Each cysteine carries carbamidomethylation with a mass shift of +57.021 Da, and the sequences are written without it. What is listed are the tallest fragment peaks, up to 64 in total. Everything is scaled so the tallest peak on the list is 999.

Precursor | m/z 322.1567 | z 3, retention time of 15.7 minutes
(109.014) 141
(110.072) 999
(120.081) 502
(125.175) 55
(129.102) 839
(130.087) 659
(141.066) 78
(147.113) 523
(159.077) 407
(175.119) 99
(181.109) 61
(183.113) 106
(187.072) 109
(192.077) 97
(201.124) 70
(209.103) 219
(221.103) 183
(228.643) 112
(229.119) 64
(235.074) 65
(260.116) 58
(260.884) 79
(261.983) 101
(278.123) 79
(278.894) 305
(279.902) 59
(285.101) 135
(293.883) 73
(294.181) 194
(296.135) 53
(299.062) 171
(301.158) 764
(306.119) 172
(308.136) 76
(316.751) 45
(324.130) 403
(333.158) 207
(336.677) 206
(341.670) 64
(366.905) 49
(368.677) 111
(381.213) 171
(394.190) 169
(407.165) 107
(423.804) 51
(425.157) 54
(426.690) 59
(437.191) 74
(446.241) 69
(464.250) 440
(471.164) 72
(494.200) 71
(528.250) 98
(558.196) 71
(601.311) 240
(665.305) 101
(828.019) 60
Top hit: LDAHM(+15.99)SFK
Chance of being right: 0.99
Other candidates: -
Modifications: oxidation on M5; Elemental formula: C42H65N11O13S; Backbone bonds with an ion: 6 of 7; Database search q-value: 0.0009; Precursor neutral mass: 963.448 Da
Assigned peaks:
(109.014) 141 ?
(110.072) 999 imm(H)
(120.081) 502 imm(F)
(125.175) 55 ?
(129.102) 839 y1-H2O
(130.087) 659 y1-NH3
(141.066) 78 ?
(147.113) 523 y1
(159.077) 407 ?
(175.119) 99 ?
(181.109) 61 ?
(183.113) 106 ?
(187.072) 109 ?
(192.077) 97 ?
(201.124) 70 a2
(209.103) 219 ?
(221.103) 183 ?
(228.643) 112 ?
(229.119) 64 b2
(235.074) 65 ?
(260.116) 58 ?
(260.884) 79 ?
(261.983) 101 ?
(278.123) 79 ?
(278.894) 305 ?
(279.902) 59 ?
(285.101) 135 ?
(293.883) 73 ?
(294.181) 194 y2
(296.135) 53 ?
(299.062) 171 ?
(301.158) 764 y5-CH4SO^2+
(306.119) 172 ?
(308.136) 76 ?
(316.751) 45 ?
(324.130) 403 int. DAH
(333.158) 207 y5^2+
(336.677) 206 y6-CH4SO^2+
(341.670) 64 ?
(366.905) 49 ?
(368.677) 111 y6^2+
(381.213) 171 y3
(394.190) 169 ?
(407.165) 107 ?
(423.804) 51 ?
(425.157) 54 ?
(426.690) 59 ?
(437.191) 74 ?
(446.241) 69 ?
(464.250) 440 y4-CH4SO
(471.164) 72 int. DAHM(+15.99)
(494.200) 71 ?
(528.250) 98 y4
(558.196) 71 ?
(601.311) 240 y5-CH4SO
(665.305) 101 y5
(828.019) 60 ?

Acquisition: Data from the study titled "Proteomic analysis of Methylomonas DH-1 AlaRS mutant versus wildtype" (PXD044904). The sample was prepared from Methylomonas sp. Experimental condition: strain: DH-1; material: cells; medium: nitrate mineral salts medium with 20% methane. Protein digestion was performed with trypsin. For these measurements the instrument was Q Exactive Plus and fragmentation was done by HCD.